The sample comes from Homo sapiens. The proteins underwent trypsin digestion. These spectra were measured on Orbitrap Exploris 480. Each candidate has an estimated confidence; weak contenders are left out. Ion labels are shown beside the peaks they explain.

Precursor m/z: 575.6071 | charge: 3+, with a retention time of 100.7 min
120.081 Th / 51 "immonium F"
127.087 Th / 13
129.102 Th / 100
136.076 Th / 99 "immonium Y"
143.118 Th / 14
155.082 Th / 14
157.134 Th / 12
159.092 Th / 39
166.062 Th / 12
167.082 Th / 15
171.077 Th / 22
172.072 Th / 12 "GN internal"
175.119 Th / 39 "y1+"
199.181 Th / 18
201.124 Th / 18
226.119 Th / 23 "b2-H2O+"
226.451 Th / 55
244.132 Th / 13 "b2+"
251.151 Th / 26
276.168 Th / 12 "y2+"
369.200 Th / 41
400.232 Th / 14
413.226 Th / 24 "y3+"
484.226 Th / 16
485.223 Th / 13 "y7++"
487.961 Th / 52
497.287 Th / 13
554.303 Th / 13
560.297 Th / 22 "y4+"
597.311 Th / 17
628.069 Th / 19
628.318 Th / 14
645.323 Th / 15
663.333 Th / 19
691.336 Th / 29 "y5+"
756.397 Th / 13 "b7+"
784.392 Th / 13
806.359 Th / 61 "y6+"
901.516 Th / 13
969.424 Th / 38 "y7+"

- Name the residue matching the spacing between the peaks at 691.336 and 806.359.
  gap=115.023; residue=aspartate (D); residue mass=115.027

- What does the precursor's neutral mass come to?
  A neutral mass of 1723.799 Da follows from (m/z − 1.00728) × 3.

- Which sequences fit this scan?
  1. DKEVGNLYDMFHTR | 0.99